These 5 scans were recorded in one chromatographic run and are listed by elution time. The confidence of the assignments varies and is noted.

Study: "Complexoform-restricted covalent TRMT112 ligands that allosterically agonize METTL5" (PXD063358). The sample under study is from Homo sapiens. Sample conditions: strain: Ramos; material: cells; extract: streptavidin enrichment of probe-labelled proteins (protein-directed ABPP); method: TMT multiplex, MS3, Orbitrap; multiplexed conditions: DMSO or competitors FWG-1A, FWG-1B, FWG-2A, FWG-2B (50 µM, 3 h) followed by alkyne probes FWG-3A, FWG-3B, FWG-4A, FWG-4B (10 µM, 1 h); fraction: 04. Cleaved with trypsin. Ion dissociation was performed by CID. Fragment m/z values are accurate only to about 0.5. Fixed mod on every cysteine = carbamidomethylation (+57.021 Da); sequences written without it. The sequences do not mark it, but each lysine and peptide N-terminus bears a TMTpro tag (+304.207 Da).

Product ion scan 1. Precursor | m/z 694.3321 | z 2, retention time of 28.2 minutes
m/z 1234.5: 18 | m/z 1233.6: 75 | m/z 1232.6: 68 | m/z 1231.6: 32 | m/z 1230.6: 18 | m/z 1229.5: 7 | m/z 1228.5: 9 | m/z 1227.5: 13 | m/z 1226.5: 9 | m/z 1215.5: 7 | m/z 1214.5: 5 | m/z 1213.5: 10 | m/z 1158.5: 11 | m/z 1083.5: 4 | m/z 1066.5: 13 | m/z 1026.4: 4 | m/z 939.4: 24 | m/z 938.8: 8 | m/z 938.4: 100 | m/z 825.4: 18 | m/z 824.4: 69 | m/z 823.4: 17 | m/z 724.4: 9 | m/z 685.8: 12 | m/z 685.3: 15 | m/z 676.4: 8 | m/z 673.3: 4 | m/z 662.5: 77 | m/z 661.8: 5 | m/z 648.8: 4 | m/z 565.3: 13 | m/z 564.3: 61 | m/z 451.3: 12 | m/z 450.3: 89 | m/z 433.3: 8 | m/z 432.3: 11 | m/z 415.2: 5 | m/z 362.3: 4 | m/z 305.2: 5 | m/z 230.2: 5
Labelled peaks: 450.3 y3 +QFR; 565.3 y4 +D; 824.4 y6 +CV; 939.4 y7 +D; 1026.4 y8 +S; 362.3 b1 +G; 564.3 b3 +SD; 724.4 b4 +C; 823.4 b5 +V; 938.4 b6 +D; 1066.5 b7 +Q; 1213.5 b8 +F; 305.2 y2-NH3; 432.3 y3-H2O; 685.3 prec-H2O^2+; 451.3 y3 13C; 825.4 y6 13C; 1214.5 b8 13C
Possible identities: {"GSDCVDQFR": "firm"}
Precursor mass error: -1.9 ppm; Order not shown by the fragments: none

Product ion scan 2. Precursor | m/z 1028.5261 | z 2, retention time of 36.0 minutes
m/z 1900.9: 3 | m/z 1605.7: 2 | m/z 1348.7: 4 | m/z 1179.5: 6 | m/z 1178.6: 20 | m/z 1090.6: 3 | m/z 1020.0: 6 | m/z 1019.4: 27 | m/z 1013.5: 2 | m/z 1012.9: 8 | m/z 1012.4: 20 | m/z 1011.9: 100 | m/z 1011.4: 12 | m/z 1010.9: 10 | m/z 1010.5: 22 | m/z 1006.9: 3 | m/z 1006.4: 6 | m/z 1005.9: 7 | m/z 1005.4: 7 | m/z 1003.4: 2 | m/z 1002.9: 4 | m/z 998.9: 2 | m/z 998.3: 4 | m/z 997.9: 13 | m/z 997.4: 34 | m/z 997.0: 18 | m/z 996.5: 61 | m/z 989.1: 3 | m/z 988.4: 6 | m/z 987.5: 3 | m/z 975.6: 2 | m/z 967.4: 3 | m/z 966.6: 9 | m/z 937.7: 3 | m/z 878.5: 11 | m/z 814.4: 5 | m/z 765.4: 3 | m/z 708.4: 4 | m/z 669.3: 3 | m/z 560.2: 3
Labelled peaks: 966.6 y5; 1178.6 y7 +PD; 765.4 b5; 878.5 b6 +L; 975.6 b7 +P; 1090.6 b8 +D; 1605.7 b12; 1019.4 prec-H2O^2+; 1179.5 y7 13C
Possible identities: {"AM(ox)GQGLPDEEQEK": "good"}
Precursor mass error: -3.1 ppm; Order not shown by the fragments: A1-G5, E9-E12

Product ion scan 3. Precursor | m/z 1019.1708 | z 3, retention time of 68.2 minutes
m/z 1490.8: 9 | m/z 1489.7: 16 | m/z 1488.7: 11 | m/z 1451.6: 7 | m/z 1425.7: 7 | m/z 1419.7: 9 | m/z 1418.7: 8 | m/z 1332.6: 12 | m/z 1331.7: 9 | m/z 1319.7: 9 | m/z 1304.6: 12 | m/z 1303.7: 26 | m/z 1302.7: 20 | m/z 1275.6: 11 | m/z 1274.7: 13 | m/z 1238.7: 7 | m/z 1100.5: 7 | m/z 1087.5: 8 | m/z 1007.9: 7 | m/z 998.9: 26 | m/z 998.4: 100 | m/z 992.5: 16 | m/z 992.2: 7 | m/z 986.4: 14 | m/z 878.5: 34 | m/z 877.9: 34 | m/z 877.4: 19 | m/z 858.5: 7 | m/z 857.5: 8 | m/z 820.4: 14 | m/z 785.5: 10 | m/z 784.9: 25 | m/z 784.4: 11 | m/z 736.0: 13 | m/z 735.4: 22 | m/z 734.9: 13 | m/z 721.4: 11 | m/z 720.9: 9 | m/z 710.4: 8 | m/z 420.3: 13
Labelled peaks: 710.4 y4; 857.5 y5 +M(ox); 1087.5 y7 +TE; 1302.7 y10 +GSA; 1488.7 y12 +AD; 420.3 b1 +D; 1274.7 b9; 1331.7 b10 +G; 734.9 b11^2+ +H; 784.4 b12^2+ +V; 820.4 b13^2+ +A; 877.4 b14^2+ +D; 1100.5 b19^2+; 1451.6 b11-NH3; 1275.6 b9 13C
Possible identities: {"DAPSLEEVEGHVADGSATEM(ox)GTTK": "good"}
Precursor mass error: -1.4 ppm; Order not shown by the fragments: A2-E9, G15-A17, T18-E19, G21-K24

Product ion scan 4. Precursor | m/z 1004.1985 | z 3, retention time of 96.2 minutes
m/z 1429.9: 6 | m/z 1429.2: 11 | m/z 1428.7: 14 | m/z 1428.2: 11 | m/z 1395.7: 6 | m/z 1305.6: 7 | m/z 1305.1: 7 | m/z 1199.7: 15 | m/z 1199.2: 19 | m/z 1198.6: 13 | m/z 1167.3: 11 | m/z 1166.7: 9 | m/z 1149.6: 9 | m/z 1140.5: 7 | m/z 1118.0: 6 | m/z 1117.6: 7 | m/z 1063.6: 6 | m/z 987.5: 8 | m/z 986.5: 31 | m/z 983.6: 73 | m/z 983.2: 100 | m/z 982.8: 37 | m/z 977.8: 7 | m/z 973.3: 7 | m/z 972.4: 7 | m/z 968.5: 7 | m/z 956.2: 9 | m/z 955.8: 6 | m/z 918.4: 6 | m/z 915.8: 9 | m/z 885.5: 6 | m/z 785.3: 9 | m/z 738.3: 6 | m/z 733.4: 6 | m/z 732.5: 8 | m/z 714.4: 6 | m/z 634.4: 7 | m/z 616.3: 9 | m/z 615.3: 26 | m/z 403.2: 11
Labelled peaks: 403.2 y3 +VER; 615.3 y5 +PD; 714.4 y6 +V; 785.3 y7 +A; 634.4 b3 +TLD; 918.4 b6 +NVA; 1149.6 b15^2+; 1198.6 b16^2+ +V; 738.3 y10-H2O^2+; 616.3 y5 13C
Possible identities: {"TLDNVAIVEEEKM(ox)EAVPDVER": "fair"}

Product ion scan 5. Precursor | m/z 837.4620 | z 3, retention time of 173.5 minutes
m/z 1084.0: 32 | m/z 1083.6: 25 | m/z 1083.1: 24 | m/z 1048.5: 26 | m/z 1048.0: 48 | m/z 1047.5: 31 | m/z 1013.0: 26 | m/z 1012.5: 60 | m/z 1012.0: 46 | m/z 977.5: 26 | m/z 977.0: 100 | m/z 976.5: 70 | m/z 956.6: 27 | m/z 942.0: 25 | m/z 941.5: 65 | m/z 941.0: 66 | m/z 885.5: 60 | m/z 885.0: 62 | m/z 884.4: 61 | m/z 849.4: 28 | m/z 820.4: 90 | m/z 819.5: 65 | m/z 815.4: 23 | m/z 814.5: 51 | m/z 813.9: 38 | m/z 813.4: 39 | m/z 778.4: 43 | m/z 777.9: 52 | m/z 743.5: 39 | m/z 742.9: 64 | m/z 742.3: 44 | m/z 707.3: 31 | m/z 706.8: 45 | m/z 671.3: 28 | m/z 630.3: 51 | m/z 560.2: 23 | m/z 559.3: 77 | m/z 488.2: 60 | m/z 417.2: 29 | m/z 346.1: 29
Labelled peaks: 346.1 y4; 417.2 y5 +A; 488.2 y6 +A; 559.3 y7 +A; 630.3 y8 +A; 814.5 y10 +AL; 885.5 y11 +A; 956.6 y12 +A; 671.3 b14^2+; 706.8 b15^2+ +A; 742.3 b16^2+ +A; 777.9 b17^2+ +A; 813.4 b18^2+ +A; 849.4 b19^2+ +A; 885.0 b20^2+ +A; 941.5 b21^2+ +L; 977.0 b22^2+ +A; 1012.5 b23^2+ +A; 1048.0 b24^2+ +A; 1083.6 b25^2+ +A; 560.2 y7 13C; 815.4 y10 13C
Possible identities: {"ASAPAAAAAAAAAAAAAAAALAAAAGGGR": "good"}
Precursor mass error: -1.8 ppm; Order not shown by the fragments: A1-A14, G26-R29